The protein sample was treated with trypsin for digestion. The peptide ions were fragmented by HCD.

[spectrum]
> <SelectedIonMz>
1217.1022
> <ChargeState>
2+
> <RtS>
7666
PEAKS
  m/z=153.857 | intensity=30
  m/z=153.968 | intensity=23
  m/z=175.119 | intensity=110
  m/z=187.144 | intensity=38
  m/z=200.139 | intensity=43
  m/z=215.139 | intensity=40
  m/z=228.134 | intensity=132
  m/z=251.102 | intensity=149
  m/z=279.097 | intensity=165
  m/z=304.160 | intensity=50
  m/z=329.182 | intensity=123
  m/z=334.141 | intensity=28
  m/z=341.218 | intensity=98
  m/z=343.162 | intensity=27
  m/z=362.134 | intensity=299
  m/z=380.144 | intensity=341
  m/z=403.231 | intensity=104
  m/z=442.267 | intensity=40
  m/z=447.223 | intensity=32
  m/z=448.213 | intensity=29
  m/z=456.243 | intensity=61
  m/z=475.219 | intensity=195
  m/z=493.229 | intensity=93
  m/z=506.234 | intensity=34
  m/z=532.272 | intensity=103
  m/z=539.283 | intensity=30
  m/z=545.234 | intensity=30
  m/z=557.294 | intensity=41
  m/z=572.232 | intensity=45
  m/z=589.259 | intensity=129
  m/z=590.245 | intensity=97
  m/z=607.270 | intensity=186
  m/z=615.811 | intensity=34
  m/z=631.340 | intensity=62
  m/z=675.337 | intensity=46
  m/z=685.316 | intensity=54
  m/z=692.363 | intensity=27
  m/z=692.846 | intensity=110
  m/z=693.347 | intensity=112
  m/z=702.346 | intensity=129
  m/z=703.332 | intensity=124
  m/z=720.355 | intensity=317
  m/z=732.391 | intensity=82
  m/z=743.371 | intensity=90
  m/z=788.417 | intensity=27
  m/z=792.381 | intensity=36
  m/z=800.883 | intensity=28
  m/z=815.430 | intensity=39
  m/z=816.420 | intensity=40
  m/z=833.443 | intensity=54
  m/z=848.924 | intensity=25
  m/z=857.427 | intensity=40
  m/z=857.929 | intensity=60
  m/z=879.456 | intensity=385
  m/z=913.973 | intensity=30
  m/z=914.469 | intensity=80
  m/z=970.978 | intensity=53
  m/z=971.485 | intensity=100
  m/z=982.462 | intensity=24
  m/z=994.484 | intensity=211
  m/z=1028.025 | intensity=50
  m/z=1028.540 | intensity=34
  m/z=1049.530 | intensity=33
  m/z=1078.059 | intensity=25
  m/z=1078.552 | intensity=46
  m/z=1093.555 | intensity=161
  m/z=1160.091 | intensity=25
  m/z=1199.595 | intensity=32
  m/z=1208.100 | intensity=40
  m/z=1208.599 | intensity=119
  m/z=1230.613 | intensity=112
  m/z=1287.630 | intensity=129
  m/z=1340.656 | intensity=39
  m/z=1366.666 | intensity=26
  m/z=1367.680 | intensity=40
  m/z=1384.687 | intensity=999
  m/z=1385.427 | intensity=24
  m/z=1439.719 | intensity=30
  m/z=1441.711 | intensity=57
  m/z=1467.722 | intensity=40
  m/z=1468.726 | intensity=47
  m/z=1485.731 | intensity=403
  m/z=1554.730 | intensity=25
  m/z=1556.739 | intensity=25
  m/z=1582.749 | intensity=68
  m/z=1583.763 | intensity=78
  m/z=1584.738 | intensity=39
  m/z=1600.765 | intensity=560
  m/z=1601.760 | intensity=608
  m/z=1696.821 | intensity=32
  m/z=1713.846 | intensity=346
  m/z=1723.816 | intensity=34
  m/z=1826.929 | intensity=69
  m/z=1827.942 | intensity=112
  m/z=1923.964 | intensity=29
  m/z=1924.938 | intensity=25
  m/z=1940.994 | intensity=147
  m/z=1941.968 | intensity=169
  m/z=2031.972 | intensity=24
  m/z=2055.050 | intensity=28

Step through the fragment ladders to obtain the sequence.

In neutral form, the 2+ precursor at m/z 1217.1022 has a mass of 2432.190 Da.

y fragments, read from the C-terminus, starting with one water and one proton (19.018):
y1 175.119: +156.101 = R
y2 304.160: +129.041 = E
y3 403.231: +99.071 = V
y4 532.272: +129.041 = E
y5 631.340: +99.068 = V
y6 732.391: +101.051 = T
y7 879.456: +147.065 = F
y8 994.484: +115.028 = D
y9 1093.555: +99.071 = V
y10 1230.613: +137.058 = H
y11 1287.630: +57.017 = G
y12 1384.687: +97.057 = P
y13 1485.731: +101.044 = T
y14 1600.765: +115.034 = D
y15 1713.846: +113.081 = L/I
y16 1826.929: +113.083 = L/I
From the last y ion to the intact peptide (MH+): 606.27 = a gap of unknown composition

b series, read from the N-terminus, beginning at a proton (1.007):
b2 279.097: +278.090 = a mass that would fit D + Y, or F + M, or M + M(+15.99)
b3 380.144: +101.047 = T
b4 493.229: +113.085 = L/I
b5 607.270: +114.041 = N
b6 720.355: +113.085 = L/I
b7 833.443: +113.088 = L/I
b9 1049.530: +216.087 = a mass that would fit D + T, or E + S
b? 1340.656: +291.126 = a mass that would fit Q + Y
b? 1439.719: +99.063 = V
b? 1554.730: +115.011 = D

Sequence with mass gaps: [278.090 Da]TLNLLDTPGHVDFTVEVER. L stands for leucine or isoleucine, which have the same mass.

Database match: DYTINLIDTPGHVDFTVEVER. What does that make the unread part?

278.090 Da is DY, whose residues add up to 278.090.
Total: 2432.186 Da calculated, 2432.190 Da from the precursor.

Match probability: 99%
Assignments: [(175.119, "y1"), (187.144, "internal-TI-CO"), (200.139, "internal-IN-CO"), (215.139, "internal-TI"), (228.134, "internal-IN"), (251.102, "a2"), (279.097, "b2"), (304.160, "y2"), (329.182, "internal-TIN"), (341.218, "internal-INL"), (362.134, "b3-H2O"), (380.144, "b3"), (403.231, "y3"), (442.267, "internal-TINL"), (456.243, "internal-NLID"), (475.219, "b4-H2O"), (493.229, "b4"), (506.234, "internal-PGHVD"), (532.272, "y4"), (589.259, "b5-H2O"), (590.245, "b5-NH3"), (607.270, "b5"), (615.811, "y10(2+)"), (631.340, "y5"), (692.363, "a6"), (692.846, "y12(2+)"), (693.347, "y12(2+) M+1"), (702.346, "b6-H2O"), (703.332, "b6-NH3"), (720.355, "b6"), (732.391, "y6"), (743.371, "y13(2+)"), (792.381, "y14-NH3(2+)"), (800.883, "y14(2+)"), (815.430, "b7-H2O"), (816.420, "b7-NH3"), (833.443, "b7"), (848.924, "y15-NH3(2+)"), (857.427, "y15(2+)"), (857.929, "y15(2+) M+1"), (879.456, "y7"), (913.973, "y16(2+)"), (970.978, "y17(2+)"), (971.485, "y17(2+) M+1"), (994.484, "y8"), (1049.530, "b9"), (1078.059, "y19(2+)"), (1078.552, "y19(2+) M+1"), (1093.555, "y9"), (1208.100, "parent-H2O(2+)"), (1208.599, "parent-NH3(2+)"), (1230.613, "y10"), (1287.630, "y11"), (1340.656, "b12"), (1366.666, "y12-H2O"), (1367.680, "y12-H2O M+1"), (1384.687, "y12"), (1439.719, "b13"), (1467.722, "y13-H2O"), (1468.726, "y13-NH3"), (1485.731, "y13"), (1554.730, "b14"), (1582.749, "y14-H2O"), (1583.763, "y14-H2O M+1"), (1600.765, "y14"), (1601.760, "y14 M+1"), (1696.821, "y15-NH3"), (1713.846, "y15"), (1826.929, "y16"), (1827.942, "y16 M+1"), (1923.964, "y17-NH3"), (1940.994, "y17")]